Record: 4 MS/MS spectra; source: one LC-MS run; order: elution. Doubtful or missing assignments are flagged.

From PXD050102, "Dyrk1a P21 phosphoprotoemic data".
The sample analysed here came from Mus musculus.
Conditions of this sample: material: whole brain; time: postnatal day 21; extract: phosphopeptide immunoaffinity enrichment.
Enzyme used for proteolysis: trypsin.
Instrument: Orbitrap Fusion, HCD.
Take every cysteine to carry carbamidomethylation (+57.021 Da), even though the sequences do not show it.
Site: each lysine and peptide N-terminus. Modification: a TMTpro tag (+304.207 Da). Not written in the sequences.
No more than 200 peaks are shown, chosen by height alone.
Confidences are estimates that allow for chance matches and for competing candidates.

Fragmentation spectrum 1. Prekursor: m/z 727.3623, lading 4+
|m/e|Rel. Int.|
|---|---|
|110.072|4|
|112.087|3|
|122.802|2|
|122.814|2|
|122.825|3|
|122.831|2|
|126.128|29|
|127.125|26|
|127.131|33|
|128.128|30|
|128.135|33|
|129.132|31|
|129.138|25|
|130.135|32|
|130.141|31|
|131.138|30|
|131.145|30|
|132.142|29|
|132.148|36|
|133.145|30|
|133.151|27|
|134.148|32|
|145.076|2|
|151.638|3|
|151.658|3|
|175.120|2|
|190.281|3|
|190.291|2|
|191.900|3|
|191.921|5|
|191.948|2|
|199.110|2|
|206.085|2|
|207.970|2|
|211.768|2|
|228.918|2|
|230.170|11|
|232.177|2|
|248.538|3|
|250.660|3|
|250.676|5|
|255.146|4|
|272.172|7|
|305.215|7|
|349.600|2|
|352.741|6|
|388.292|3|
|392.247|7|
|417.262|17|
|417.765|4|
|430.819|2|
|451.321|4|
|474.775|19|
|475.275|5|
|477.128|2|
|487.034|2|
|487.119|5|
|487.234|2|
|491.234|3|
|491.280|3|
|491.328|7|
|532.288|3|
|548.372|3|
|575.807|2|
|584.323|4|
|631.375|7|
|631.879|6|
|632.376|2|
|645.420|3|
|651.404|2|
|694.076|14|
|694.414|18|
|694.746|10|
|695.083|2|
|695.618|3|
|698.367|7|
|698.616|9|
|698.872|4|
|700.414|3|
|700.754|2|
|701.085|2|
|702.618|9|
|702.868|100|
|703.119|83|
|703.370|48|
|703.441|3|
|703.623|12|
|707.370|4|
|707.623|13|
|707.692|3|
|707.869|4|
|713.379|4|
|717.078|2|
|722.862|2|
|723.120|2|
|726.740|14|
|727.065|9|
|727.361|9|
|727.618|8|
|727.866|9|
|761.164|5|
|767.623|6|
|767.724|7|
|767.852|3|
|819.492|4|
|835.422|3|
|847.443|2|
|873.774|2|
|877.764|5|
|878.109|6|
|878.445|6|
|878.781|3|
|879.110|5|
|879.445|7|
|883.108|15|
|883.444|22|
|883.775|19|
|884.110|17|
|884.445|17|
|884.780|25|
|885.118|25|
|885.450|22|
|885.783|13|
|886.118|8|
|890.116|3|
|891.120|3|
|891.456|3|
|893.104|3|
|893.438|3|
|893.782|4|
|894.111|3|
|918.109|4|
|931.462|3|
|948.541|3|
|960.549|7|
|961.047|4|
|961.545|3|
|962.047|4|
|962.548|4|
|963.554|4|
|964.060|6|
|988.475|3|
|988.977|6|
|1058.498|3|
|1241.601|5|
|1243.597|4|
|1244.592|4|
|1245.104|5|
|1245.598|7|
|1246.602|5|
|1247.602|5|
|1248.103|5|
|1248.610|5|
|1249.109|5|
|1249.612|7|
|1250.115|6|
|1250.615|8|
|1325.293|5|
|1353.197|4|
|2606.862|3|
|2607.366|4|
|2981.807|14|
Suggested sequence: SSSFSEEKGES[Phospho]DDEKPR
How sure: about even, 55%
Not ruled out: SSSFS[Phospho]EEKGESDDEKPR - less likely, 35%
Positional isomers that this scan does not fully resolve.
What each peak is under the best match: 175.120 = y1, 272.172 = y2, 352.741 = y3^2+, 417.262 = y4^2+, 948.541 = y5, 474.775 = y5^2+, 532.288 = y6^2+, 392.247 = b1, 713.379 = b4, 1058.498 = b7, 255.146 = y2-NH3, 988.475 = b13-H3PO4^2+, 702.868 = precursor-H3PO4^4+, 722.862 = precursor-H2O^4+, 727.361 = precursor^4+, 112.087 = imm. R-NH3, 305.215 = cleaved tag, 126.128 = reporter ion, 127.125 = reporter ion, 127.131 = reporter ion, 128.128 = reporter ion, 128.135 = reporter ion, 129.132 = reporter ion, 129.138 = reporter ion, 130.135 = reporter ion, 130.141 = reporter ion, 131.138 = reporter ion, 131.145 = reporter ion, 132.142 = reporter ion, 132.148 = reporter ion, 133.145 = reporter ion, 133.151 = reporter ion, 134.148 = reporter ion, 417.765 = y4^2+ isotope, 475.275 = y5^2+ isotope, 703.119 = precursor-H3PO4^4+ isotope, 703.370 = precursor-H3PO4^4+ 2nd isotope, 703.623 = precursor-H3PO4^4+ 3rd isotope, 727.618 = precursor^4+ isotope, 727.866 = precursor^4+ 2nd isotope, 988.977 = b13-H3PO4^2+ isotope

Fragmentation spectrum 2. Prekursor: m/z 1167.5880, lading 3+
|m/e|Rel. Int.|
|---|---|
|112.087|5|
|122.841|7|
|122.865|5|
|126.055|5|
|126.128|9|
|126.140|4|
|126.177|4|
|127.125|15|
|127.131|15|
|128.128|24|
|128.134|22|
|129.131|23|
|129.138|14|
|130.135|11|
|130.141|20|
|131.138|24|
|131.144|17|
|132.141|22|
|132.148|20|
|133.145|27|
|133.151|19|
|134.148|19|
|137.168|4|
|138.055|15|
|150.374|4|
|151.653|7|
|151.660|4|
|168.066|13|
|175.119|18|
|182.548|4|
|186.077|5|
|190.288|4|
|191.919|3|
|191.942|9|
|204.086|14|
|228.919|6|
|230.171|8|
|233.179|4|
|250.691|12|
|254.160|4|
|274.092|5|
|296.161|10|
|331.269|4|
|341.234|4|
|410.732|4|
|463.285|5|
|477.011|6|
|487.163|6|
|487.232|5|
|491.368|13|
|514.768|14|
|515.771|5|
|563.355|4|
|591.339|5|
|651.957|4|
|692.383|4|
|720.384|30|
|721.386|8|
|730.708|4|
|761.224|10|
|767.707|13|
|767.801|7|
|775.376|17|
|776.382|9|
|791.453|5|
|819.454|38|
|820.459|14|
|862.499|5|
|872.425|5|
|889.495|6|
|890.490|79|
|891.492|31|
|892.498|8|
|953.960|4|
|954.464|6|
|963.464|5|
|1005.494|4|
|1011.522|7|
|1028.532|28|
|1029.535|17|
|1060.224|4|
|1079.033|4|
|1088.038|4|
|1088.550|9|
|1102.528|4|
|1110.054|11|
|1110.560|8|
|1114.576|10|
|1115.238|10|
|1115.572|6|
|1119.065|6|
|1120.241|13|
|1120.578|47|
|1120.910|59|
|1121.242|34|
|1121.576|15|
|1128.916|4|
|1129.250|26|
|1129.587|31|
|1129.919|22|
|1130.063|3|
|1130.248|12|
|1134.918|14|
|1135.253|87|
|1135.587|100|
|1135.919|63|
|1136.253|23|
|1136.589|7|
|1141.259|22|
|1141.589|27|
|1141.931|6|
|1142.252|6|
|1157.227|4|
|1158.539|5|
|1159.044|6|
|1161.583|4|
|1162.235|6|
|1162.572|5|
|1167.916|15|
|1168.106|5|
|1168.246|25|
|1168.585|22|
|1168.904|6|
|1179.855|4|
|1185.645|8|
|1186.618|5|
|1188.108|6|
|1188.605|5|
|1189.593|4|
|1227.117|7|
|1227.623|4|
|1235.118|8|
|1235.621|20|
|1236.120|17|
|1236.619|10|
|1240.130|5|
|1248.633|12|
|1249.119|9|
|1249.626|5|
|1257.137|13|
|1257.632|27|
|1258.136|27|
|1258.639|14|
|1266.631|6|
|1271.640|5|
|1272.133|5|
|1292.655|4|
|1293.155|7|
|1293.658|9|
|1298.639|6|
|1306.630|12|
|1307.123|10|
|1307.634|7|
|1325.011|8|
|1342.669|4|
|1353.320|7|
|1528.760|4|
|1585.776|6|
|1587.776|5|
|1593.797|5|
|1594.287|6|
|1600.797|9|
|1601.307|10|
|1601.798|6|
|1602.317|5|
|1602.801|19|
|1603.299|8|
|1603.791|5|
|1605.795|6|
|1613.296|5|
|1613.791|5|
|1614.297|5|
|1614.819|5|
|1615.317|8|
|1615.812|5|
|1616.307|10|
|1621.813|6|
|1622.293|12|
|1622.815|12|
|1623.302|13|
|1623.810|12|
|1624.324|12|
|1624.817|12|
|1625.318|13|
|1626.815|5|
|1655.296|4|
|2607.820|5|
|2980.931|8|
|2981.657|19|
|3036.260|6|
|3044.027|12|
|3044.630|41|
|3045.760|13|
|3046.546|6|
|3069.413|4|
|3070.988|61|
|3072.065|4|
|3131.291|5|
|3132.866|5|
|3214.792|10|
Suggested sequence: GTQEVAPPTPLTPTSHTANTS[Phospho]PRPVSGMER
How sure: more likely than not, 80%
What each peak is: 175.119 = y1, 775.376 = y7, 1028.532 = y9, 514.768 = y9^2+, 1158.539 = y21^2+, 463.285 = b2, 591.339 = b3, 720.384 = b4, 819.454 = b5, 890.490 = b6, 1185.645 = b9, 953.960 = y18-H3PO4^2+, 1257.137 = y24-H3PO4^2+, 1292.655 = y25-H3PO4^2+, 1188.108 = b21-H3PO4^2+, 1614.819 = b29-H3PO4^2+, 1655.296 = b29-NH3^2+, 791.453 = a5, 862.499 = a6, 1134.918 = precursor-H3PO4^3+, 1161.583 = precursor-H2O^3+, 296.161 = internal PPT, 112.087 = imm. R-NH3, 126.128 = reporter ion, 127.125 = reporter ion, 127.131 = reporter ion, 128.128 = reporter ion, 128.134 = reporter ion, 129.131 = reporter ion, 129.138 = reporter ion, 130.135 = reporter ion, 130.141 = reporter ion, 131.138 = reporter ion, 131.144 = reporter ion, 132.141 = reporter ion, 132.148 = reporter ion, 133.145 = reporter ion, 133.151 = reporter ion, 134.148 = reporter ion, 721.386 = b4 isotope, 776.382 = y7 isotope, 820.459 = b5 isotope, 891.492 = b6 isotope, 892.498 = b6 2nd isotope, 954.464 = y18-H3PO4^2+ isotope, 1029.535 = y9 isotope, 1159.044 = y21^2+ isotope, 1188.605 = b21-H3PO4^2+ isotope, 1257.632 = y24-H3PO4^2+ isotope, 1258.136 = y24-H3PO4^2+ 2nd isotope, 1258.639 = y24-H3PO4^2+ 3rd isotope, 1293.155 = y25-H3PO4^2+ isotope, 1293.658 = y25-H3PO4^2+ 2nd isotope, 1615.317 = b29-H3PO4^2+ isotope, 1615.812 = b29-H3PO4^2+ 2nd isotope, 1616.307 = b29-H3PO4^2+ 3rd isotope

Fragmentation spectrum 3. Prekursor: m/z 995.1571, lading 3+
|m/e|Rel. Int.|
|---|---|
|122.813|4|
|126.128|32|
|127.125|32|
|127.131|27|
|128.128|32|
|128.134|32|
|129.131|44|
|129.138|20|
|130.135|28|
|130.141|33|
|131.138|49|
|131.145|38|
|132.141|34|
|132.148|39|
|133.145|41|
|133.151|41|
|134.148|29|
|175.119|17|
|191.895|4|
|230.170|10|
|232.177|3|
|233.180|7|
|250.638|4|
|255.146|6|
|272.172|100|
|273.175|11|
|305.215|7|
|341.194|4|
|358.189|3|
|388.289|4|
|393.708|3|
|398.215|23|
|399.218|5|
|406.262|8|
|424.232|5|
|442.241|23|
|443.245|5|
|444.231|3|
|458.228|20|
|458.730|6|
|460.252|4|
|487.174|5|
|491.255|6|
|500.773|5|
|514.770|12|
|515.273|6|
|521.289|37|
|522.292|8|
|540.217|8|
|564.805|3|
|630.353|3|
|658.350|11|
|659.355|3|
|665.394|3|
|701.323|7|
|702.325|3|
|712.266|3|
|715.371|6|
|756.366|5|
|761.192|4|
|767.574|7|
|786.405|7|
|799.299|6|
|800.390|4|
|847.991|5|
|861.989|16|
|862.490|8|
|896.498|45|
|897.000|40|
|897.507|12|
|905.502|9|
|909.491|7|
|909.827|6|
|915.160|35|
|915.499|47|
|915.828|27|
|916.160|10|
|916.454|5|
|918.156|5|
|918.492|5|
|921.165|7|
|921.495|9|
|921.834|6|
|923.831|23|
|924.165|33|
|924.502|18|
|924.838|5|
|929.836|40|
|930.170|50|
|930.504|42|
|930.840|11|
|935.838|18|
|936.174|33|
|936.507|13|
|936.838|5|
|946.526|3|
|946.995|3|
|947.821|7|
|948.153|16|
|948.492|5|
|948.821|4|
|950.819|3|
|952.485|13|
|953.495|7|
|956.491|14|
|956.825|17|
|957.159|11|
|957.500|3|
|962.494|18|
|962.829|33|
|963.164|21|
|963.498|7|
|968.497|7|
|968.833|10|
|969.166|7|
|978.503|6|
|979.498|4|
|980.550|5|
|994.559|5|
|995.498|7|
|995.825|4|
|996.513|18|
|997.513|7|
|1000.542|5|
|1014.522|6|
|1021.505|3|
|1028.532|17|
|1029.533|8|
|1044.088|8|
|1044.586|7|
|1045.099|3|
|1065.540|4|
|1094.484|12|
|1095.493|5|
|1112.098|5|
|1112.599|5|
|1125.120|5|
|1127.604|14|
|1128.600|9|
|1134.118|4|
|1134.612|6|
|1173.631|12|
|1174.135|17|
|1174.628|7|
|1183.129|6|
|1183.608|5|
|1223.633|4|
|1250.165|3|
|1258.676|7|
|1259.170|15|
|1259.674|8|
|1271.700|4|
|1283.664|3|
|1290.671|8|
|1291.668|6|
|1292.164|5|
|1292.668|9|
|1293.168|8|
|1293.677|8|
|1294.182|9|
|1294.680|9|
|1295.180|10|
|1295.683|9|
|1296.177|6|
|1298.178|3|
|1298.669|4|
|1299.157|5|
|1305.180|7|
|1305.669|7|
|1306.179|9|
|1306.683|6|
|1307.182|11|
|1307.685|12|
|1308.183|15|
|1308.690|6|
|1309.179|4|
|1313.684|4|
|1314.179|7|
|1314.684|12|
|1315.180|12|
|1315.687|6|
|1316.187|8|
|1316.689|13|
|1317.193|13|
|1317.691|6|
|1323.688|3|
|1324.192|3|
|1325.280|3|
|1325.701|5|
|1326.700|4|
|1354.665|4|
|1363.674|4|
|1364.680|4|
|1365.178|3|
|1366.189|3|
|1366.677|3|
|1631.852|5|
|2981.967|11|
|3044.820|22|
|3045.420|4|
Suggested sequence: TDHGAEIVYKS[Phospho]PVVSGDTS[Phospho]PR
How sure: almost certain, 98%
PTMs: phosphorylation on S11 and phosphorylation on S19
What each peak is: 175.119 = y1, 272.172 = y2, 540.217 = y4, 712.266 = y6, 799.299 = y7, 1094.484 = y10, 406.262 = b1, 521.289 = b2, 658.350 = b3, 715.371 = b4, 358.189 = b4^2+, 786.405 = b5, 393.708 = b5^2+, 458.228 = b6^2+, 1028.532 = b7, 514.770 = b7^2+, 1127.604 = b8, 1290.671 = b9, 861.989 = b10^2+, 255.146 = y2-NH3, 341.194 = y3-H3PO4, 442.241 = y4-H3PO4, 701.323 = y7-H3PO4, 800.390 = y8-H3PO4, 896.498 = b11-H3PO4^2+, 1044.088 = b14-H3PO4^2+, 1173.631 = b17-H3PO4^2+, 630.353 = a3, 1000.542 = a7, 962.494 = precursor-H3PO4^3+, 305.215 = cleaved tag, 126.128 = reporter ion, 127.125 = reporter ion, 127.131 = reporter ion, 128.128 = reporter ion, 128.134 = reporter ion, 129.131 = reporter ion, 129.138 = reporter ion, 130.135 = reporter ion, 130.141 = reporter ion, 131.138 = reporter ion, 131.145 = reporter ion, 132.141 = reporter ion, 132.148 = reporter ion, 133.145 = reporter ion, 133.151 = reporter ion, 134.148 = reporter ion, 273.175 = y2 isotope, 443.245 = y4-H3PO4 isotope, 458.730 = b6^2+ isotope, 515.273 = b7^2+ isotope, 522.292 = b2 isotope, 659.355 = b3 isotope, 702.325 = y7-H3PO4 isotope, 862.490 = b10^2+ isotope, 897.000 = b11-H3PO4^2+ isotope, 897.507 = b11-H3PO4^2+ 2nd isotope, 962.829 = precursor-H3PO4^3+ isotope, 963.164 = precursor-H3PO4^3+ 2nd isotope, 963.498 = precursor-H3PO4^3+ 3rd isotope, 1029.533 = b7 isotope, 1044.586 = b14-H3PO4^2+ isotope, 1095.493 = y10 isotope, 1128.600 = b8 isotope, 1174.135 = b17-H3PO4^2+ isotope, 1174.628 = b17-H3PO4^2+ 2nd isotope, 1291.668 = b9 isotope, 1292.668 = b9 2nd isotope, 1293.677 = b9 3rd isotope

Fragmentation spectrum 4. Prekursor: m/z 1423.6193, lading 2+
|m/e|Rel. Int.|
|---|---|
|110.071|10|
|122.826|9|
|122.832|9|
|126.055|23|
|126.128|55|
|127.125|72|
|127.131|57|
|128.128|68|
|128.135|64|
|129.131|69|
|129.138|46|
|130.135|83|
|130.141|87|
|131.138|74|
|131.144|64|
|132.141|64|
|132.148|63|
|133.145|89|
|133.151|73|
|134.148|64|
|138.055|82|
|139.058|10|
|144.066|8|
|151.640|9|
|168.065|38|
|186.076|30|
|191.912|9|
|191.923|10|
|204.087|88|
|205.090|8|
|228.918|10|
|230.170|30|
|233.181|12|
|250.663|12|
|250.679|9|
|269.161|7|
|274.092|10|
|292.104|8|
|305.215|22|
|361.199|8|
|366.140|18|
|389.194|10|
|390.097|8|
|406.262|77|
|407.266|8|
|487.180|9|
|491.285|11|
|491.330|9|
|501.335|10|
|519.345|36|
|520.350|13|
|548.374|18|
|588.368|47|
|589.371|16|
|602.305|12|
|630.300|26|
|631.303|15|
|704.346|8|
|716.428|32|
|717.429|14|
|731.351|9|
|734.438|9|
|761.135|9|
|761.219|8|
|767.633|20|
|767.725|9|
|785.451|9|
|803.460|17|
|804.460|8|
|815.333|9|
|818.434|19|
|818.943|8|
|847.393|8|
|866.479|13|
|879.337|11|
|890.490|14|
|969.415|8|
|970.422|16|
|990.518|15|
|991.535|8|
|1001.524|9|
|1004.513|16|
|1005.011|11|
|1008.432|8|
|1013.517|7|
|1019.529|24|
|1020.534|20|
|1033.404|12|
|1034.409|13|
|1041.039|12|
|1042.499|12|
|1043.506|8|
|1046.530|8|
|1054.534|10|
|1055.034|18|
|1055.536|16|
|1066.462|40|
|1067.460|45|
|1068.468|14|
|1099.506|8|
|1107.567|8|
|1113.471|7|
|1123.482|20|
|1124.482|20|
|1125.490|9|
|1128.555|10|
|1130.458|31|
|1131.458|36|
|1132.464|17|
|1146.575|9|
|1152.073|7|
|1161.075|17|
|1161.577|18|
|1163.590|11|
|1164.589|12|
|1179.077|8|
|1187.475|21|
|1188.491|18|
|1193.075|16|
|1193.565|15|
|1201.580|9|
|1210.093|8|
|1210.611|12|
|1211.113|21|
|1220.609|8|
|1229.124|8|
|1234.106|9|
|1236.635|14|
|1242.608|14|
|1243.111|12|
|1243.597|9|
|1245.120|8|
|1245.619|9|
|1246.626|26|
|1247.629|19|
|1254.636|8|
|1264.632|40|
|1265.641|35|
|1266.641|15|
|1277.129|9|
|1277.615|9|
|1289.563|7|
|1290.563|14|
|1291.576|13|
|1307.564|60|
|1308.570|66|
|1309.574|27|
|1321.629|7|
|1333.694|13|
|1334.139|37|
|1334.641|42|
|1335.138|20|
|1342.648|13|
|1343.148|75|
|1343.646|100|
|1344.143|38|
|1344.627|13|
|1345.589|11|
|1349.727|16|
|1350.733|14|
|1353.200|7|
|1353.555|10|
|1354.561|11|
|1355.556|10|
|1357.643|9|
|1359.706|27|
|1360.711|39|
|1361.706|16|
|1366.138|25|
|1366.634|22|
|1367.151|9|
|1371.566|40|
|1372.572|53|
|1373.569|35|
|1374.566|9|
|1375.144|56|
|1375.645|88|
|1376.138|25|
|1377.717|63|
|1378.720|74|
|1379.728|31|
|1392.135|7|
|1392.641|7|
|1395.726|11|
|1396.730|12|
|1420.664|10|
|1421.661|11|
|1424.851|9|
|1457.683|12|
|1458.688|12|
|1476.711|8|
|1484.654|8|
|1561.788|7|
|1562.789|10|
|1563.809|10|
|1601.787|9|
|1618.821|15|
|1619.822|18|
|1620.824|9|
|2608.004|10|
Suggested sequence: TLSQS[Phospho]SESGTLPSGPPGHTM[Oxidation]EVSC
How sure: about even, 40%
Not ruled out: TLSQSS[Phospho]ESGTLPSGPPGHTM[Oxidation]EVSC - less likely, 30%; TLSQSSES[Phospho]GTLPSGPPGHTM[Oxidation]EVSC - less likely, 15%; TLS[Phospho]QSSESGTLPSGPPGHTM[Oxidation]EVSC - less likely, 5%
Positional isomers that this scan does not fully resolve.
What each peak is under the best match: 879.337 = y7, 1033.404 = y9, 1130.458 = y10, 1187.475 = y11, 1371.566 = y13, 1484.654 = y14, 406.262 = b1, 519.345 = b2, 734.438 = b4, 815.333 = y7-CH4SO, 1066.462 = y10-CH4SO, 1123.482 = y11-CH4SO, 1307.564 = y13-CH4SO, 1353.555 = y13-H2O, 501.335 = b2-H2O, 588.368 = b3-H2O, 716.428 = b4-H2O, 803.460 = b5-H3PO4, 890.490 = b6-H3PO4, 1019.529 = b7-H3PO4, 1099.506 = b7-H2O, 1163.590 = b9-H3PO4, 1264.632 = b10-H3PO4, 1345.589 = b10-NH3, 1377.717 = b11-H3PO4, 1457.683 = b11-H2O, 1561.788 = b13-H3PO4, 1618.821 = b14-H3PO4, 1054.534 = b19-H3PO4^2+, 389.194 = internal PPGH, 110.071 = imm. H, 305.215 = cleaved tag, 126.128 = reporter ion, 127.125 = reporter ion, 127.131 = reporter ion, 128.128 = reporter ion, 128.135 = reporter ion, 129.131 = reporter ion, 129.138 = reporter ion, 130.135 = reporter ion, 130.141 = reporter ion, 131.138 = reporter ion, 131.144 = reporter ion, 132.141 = reporter ion, 132.148 = reporter ion, 133.145 = reporter ion, 133.151 = reporter ion, 134.148 = reporter ion, 407.266 = b1 isotope, 520.350 = b2 isotope, 589.371 = b3-H2O isotope, 717.429 = b4-H2O isotope, 804.460 = b5-H3PO4 isotope, 1020.534 = b7-H3PO4 isotope, 1034.409 = y9 isotope, 1055.034 = b19-H3PO4^2+ isotope, 1055.536 = b19-H3PO4^2+ 2nd isotope, 1067.460 = y10-CH4SO isotope, 1068.468 = y10-CH4SO 2nd isotope, 1124.482 = y11-CH4SO isotope, 1125.490 = y11-CH4SO 2nd isotope, 1131.458 = y10 isotope, 1132.464 = y10 2nd isotope, 1164.589 = b9-H3PO4 isotope, 1265.641 = b10-H3PO4 isotope, 1266.641 = b10-H3PO4 2nd isotope, 1308.570 = y13-CH4SO isotope, 1309.574 = y13-CH4SO 2nd isotope, 1354.561 = y13-H2O isotope, 1355.556 = y13-H2O 2nd isotope, 1372.572 = y13 isotope, 1373.569 = y13 2nd isotope, 1374.566 = y13 3rd isotope, 1378.720 = b11-H3PO4 isotope, 1379.728 = b11-H3PO4 2nd isotope, 1458.688 = b11-H2O isotope, 1562.789 = b13-H3PO4 isotope, 1619.822 = b14-H3PO4 isotope, 1620.824 = b14-H3PO4 2nd isotope